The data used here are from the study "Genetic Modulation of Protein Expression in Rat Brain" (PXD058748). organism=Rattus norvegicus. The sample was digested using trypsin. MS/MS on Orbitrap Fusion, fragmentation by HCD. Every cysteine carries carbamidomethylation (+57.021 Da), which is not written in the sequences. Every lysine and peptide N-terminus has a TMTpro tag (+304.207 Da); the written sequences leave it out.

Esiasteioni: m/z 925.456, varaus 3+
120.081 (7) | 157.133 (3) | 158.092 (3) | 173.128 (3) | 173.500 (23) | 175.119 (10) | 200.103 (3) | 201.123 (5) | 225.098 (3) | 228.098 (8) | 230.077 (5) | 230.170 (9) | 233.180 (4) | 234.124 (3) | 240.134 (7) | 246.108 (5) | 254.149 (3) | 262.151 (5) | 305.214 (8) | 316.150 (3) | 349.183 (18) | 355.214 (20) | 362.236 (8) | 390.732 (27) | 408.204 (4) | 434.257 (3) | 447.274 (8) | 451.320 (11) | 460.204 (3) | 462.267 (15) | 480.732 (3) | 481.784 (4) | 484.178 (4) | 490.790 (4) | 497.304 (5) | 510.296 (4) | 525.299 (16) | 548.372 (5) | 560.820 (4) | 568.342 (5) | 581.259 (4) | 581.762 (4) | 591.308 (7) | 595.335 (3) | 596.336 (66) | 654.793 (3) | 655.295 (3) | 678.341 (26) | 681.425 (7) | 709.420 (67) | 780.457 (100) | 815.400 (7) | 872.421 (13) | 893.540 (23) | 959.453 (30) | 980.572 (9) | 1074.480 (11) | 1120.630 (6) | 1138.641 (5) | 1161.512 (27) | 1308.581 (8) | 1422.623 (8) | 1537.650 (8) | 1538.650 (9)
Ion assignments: 780.457 is b5; 709.420 is b4; 596.336 is b3; 959.453 is y9; 1161.512 is y11; 678.341 is y6; 893.540 is b6; 349.183 is y3; 525.299 is b2; 462.267 is y4; 872.421 is y8; 1074.480 is y10; 175.119 is y1; 980.572 is b7; 1538.650 is y14 iso1; 305.214 is intact tag; 1308.581 is y12; 1422.623 is y13; 1537.650 is y14; 228.098 is int SGT-H2O; 362.236 is b1; 815.400 is y7; 591.308 is y5; 681.425 is a4; 120.081 is F immonium; 1120.630 is b9-H2O; 568.342 is a3; 201.123 is int LS; 230.077 is int DN; 497.304 is a2; 246.108 is int SGT; 262.151 is y2; 1138.641 is b9; 408.204 is y7++; 581.762 is y11++ iso1; 581.259 is y11++; 158.092 is y1-NH3; 173.128 is int LS-CO; 655.295 is y12++ iso1; 225.098 is int HS; 316.150 is int TVD; 654.793 is y12++
Putative peptide: GYALALSGTVDNFSDSGHSEISSR
Estimated probability: 99%
Modified residues: only the fixed ones
Molecular formula: C112[13C]7H185N31[15N]2O43
Theoretical neutral mass: 2773.3480 Da
Share of listed intensity explained: 79%
Measured neutral mass: 2773.346 Da